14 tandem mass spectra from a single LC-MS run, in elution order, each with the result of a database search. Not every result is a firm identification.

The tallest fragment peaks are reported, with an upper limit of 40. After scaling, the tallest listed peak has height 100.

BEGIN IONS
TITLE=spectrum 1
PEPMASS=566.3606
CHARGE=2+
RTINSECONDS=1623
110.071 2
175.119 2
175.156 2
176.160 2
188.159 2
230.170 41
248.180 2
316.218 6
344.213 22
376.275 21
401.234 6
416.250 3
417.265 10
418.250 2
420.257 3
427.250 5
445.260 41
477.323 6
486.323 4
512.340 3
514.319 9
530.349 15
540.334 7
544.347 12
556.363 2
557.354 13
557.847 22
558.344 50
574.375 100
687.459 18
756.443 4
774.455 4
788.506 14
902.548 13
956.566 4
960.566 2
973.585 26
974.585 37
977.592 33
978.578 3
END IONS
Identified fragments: none made
Interpretation: unassigned

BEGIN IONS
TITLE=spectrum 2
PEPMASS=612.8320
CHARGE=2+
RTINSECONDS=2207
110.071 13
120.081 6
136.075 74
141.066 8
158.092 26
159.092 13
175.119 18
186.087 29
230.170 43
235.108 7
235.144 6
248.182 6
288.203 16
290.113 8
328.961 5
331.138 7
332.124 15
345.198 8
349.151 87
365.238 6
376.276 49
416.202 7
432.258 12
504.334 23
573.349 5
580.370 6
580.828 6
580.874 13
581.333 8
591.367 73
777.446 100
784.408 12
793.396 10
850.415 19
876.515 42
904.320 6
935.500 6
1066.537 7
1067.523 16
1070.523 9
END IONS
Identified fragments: none made
Interpretation: not identified

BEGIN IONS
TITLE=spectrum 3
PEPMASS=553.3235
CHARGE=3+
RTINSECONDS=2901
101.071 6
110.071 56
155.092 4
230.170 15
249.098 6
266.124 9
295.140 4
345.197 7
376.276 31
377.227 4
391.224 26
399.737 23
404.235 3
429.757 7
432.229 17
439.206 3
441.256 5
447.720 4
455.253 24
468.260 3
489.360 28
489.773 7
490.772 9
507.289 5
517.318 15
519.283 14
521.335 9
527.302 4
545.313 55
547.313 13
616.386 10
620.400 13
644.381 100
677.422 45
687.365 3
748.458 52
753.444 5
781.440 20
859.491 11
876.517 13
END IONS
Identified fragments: none made
Interpretation: none found

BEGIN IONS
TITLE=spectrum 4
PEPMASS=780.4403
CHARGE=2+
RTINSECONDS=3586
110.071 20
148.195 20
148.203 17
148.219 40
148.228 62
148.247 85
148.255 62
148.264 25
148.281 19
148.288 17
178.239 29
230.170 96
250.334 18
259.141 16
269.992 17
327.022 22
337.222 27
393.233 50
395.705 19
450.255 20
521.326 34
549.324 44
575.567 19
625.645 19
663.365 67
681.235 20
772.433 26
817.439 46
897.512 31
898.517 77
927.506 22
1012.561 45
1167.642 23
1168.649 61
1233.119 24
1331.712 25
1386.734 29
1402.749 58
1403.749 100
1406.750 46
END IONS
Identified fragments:
y9: 897.512
y12 +GVN: 1167.642
b1 +[TMT6plex]-Y: 393.233
b2 +G: 450.255
b3 +V: 549.324
b4 +N: 663.365
b6 +PG: 817.439
y2-NH3: 259.141
a3: 521.326
intact tag: 230.170
Interpretation: [TMT6plex]-YGVNPGPIVGTTR (probable, 90%)

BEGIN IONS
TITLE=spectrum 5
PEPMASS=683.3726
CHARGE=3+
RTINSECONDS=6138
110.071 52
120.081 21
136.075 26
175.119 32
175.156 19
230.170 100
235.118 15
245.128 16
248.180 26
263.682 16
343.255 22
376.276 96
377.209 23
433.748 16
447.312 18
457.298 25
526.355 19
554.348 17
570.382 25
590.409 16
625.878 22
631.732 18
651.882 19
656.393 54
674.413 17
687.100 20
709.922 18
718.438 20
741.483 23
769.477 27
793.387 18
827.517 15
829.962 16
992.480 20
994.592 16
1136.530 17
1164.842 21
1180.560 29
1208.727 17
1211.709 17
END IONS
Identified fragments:
y1 +R: 175.119
y8: 992.480
y10 +TS: 1180.560
b1 +[TMT6plex]-L: 343.255
b4 +QQG: 656.393
b5 +I: 769.477
a5: 741.483
intact tag: 230.170
Interpretation: [TMT6plex]-LQQGIVTSTTQQMIDR (likely, 80%); alternatively anything else (unlikely, 20%)

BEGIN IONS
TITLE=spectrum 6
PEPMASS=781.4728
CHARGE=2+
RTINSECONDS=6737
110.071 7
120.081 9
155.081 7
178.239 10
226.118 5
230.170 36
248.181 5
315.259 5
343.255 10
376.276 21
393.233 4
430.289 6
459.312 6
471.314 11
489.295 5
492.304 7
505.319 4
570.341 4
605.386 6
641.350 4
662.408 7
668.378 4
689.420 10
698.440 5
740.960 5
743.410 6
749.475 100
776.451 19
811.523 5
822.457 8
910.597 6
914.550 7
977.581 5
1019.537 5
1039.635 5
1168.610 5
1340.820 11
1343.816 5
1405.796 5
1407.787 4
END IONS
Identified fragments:
y1 +K[TMT6plex]: 376.276
b1 +[TMT6plex]-L: 343.255
b2 +Q: 471.314
b4 +LN: 698.440
b5 +L: 811.523
b6 +V: 910.597
b7 +E: 1039.635
y2-CH4SO: 459.312
y6-CH4SO: 914.550
a1: 315.259
prec-CH4SO(2+): 749.475
intact tag: 230.170
Interpretation: [TMT6plex]-LQLNLVEM[Oxidation]K[TMT6plex] (confident, 99%)

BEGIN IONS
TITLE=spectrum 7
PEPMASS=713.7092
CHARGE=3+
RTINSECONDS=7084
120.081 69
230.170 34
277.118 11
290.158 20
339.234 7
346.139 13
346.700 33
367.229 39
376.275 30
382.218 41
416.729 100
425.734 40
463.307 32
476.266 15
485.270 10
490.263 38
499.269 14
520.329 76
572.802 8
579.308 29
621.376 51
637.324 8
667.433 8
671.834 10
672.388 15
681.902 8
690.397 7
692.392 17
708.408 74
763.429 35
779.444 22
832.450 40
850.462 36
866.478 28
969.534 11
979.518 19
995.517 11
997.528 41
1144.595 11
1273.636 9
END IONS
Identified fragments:
y1 +K[TMT6plex]: 376.275
y2 +S: 463.307
y3 +G: 520.329
y4 +T: 621.376
y5 +S: 708.408
y6 +A: 779.444
y7 +S: 866.478
y8 +E: 995.517
b1 +[TMT6plex]-H: 367.229
b3 +PD: 579.308
b3(2+): 290.158
b4 +L: 692.392
b4(2+): 346.700
b5 +A: 763.429
b5(2+): 382.218
b6 +S: 850.462
b6(2+): 425.734
b7 +F: 997.528
b7(2+): 499.269
b8 +F: 1144.595
b8(2+): 572.802
b9 +E: 1273.636
b9(2+): 637.324
y5-H2O: 690.397
b6-H2O: 832.450
b6-H2O(2+): 416.729
b7-H2O: 979.518
b7-H2O(2+): 490.263
b10-H2O(2+): 671.834
a1: 339.234
a7: 969.534
int(FE): 277.118
imm(F): 120.081
intact tag: 230.170
Interpretation: [TMT6plex]-HPDLASFFESASTGSK[TMT6plex] (confident, 99%)

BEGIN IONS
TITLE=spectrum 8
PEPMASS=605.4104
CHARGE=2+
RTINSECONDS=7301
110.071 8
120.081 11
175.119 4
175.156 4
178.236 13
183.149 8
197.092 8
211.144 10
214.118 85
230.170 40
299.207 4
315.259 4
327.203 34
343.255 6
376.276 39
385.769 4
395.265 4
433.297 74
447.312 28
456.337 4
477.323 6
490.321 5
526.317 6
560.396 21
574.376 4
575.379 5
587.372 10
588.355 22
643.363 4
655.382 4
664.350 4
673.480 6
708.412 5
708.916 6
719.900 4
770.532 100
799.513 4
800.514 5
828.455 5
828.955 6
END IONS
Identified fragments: none made
Interpretation: none found

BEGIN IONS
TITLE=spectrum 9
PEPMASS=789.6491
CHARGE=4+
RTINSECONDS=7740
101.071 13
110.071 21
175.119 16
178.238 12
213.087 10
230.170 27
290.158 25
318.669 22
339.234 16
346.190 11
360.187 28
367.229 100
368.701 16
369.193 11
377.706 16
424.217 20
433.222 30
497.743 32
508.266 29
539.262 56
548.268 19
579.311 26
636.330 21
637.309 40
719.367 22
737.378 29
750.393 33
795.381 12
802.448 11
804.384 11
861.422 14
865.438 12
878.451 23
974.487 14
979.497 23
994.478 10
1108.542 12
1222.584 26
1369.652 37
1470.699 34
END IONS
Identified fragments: none made
Interpretation: unassigned

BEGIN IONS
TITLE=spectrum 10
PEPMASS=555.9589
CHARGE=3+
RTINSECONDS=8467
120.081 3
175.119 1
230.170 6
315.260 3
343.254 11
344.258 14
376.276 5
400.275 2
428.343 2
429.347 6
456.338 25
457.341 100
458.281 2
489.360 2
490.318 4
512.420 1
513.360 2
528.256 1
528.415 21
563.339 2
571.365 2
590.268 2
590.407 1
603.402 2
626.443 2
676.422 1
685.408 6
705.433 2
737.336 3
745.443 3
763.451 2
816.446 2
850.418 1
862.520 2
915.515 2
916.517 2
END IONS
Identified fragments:
y1 +R: 175.119
y4 +YHD: 590.268
y5 +F: 737.336
y6 +L: 850.418
b2 +[TMT6plex]-DL: 458.281
b3 +I: 571.365
b4 +N: 685.408
b5 +M: 816.446
imm(F): 120.081
intact tag: 230.170
Interpretation: [TMT6plex]-DLINMLFYHDR (probable, 90%)

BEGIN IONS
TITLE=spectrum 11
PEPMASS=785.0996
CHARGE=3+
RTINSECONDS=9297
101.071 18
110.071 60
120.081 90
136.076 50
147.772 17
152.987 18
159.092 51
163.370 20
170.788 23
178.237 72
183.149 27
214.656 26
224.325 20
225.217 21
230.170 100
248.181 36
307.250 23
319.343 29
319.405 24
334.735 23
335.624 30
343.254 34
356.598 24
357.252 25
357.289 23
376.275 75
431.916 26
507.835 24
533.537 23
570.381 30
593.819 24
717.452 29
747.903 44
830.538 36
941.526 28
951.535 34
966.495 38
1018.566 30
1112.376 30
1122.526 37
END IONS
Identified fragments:
y1 +K[TMT6plex]: 376.275
y6: 966.495
b1 +[TMT6plex]-L: 343.254
b3 +NI: 570.381
b4 +F: 717.452
b5 +L: 830.538
imm(F): 120.081
intact tag: 230.170
Interpretation: [TMT6plex]-LNIFLVGC[Carbamidomethyl]GAIGC[Carbamidomethyl]EMLK[TMT6plex] (probable, 90%)

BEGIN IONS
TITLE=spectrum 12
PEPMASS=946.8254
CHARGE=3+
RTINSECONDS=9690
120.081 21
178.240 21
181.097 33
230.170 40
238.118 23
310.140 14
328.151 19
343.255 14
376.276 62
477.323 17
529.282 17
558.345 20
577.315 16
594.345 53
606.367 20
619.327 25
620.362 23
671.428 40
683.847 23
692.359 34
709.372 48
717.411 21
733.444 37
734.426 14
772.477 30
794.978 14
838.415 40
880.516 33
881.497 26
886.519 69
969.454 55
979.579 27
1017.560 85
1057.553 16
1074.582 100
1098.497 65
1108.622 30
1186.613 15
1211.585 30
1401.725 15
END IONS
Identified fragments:
y1 +K[TMT6plex]: 376.276
y5: 969.454
y6 +E: 1098.497
y7 +I: 1211.585
b1 +[TMT6plex]-I: 343.255
b3 +SQ: 558.345
b4 +L: 671.428
b5 +T: 772.477
b6 +N: 886.519
b7 +M: 1017.560
b8 +G: 1074.582
b11 +PTE: 1401.725
b8-NH3: 1057.553
int(PTE-H2O): 310.140
int(PTE): 328.151
intact tag: 230.170
Interpretation: [TMT6plex]-ISQLTNMGPTELLIEM[Oxidation]EDW[Oxidation]K[TMT6plex] (confident, 99%)

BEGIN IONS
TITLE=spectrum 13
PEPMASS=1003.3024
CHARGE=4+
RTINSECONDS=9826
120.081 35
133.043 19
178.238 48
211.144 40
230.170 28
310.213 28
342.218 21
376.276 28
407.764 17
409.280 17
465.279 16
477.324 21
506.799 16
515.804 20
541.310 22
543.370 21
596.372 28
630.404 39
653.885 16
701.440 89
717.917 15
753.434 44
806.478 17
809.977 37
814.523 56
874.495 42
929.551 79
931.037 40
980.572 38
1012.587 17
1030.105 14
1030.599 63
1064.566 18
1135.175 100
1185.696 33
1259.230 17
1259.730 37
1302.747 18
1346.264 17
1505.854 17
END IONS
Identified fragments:
y1 +K[TMT6plex]: 376.276
y2 +T: 477.324
y6(2+): 596.372
y7(2+) +D: 653.885
y8(2+) +Q: 717.917
y9 +A: 1505.854
y9(2+): 753.434
y10(2+) +L: 809.977
y11(2+) +E: 874.495
y12(2+) +L: 931.037
y13(2+) +V: 980.572
y14(2+) +V: 1030.105
y16(2+) +PL: 1135.175
y17(2+) +T: 1185.696
y18(2+) +F: 1259.230
y19(2+) +S: 1302.747
y20(2+) +S: 1346.264
b3 +[TMT6plex]-VTL: 543.370
b4 +S: 630.404
b5 +A: 701.440
b6 +L: 814.523
b7 +D: 929.551
b8 +T: 1030.599
b8-H2O: 1012.587
int(PL): 211.144
int(PLV): 310.213
int(PLVV): 409.280
imm(F): 120.081
imm(C(cam)): 133.043
intact tag: 230.170
y18(2+) 13C: 1259.730
Interpretation: [TMT6plex]-VTLSALDTC[Carbamidomethyl]ESSFTPLVVLELAQDVK[TMT6plex]EETK[TMT6plex] (confident, 99%)

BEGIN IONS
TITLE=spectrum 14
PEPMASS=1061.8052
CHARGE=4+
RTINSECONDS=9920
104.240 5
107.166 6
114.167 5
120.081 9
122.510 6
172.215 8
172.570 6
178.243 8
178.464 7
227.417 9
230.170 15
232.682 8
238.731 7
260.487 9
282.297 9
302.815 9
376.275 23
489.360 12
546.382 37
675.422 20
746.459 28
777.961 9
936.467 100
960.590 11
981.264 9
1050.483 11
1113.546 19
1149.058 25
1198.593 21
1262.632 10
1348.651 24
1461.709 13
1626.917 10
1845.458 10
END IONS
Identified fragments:
y1 +K[TMT6plex]: 376.275
y2 +L: 489.360
y3 +G: 546.382
y4 +E: 675.422
y5 +A: 746.459
y7 +TL: 960.590
b7: 1050.483
b11(2+): 936.467
b14(2+) +PQE: 1113.546
b15(2+) +A: 1149.058
b16(2+) +V: 1198.593
b17(2+) +Q: 1262.632
b19(2+) +GD: 1348.651
b22-NH3(2+): 1461.709
imm(F): 120.081
intact tag: 230.170
Interpretation: [TMT6plex]-EMLMNSDMFWK[TMT6plex]PQEAVQGDVGSFVVTLAEGLK[TMT6plex] (probable, 90%)

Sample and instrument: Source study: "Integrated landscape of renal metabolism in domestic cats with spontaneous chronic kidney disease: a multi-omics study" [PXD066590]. The sample was sourced from Felis catus. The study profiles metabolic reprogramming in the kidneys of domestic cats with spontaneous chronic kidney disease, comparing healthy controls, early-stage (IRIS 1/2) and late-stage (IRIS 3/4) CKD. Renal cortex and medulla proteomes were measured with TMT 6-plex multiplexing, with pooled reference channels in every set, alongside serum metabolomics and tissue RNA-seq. Sample details: material: kidney medulla. The protease used was trypsin. For these measurements the instrument was Orbitrap Fusion Lumos.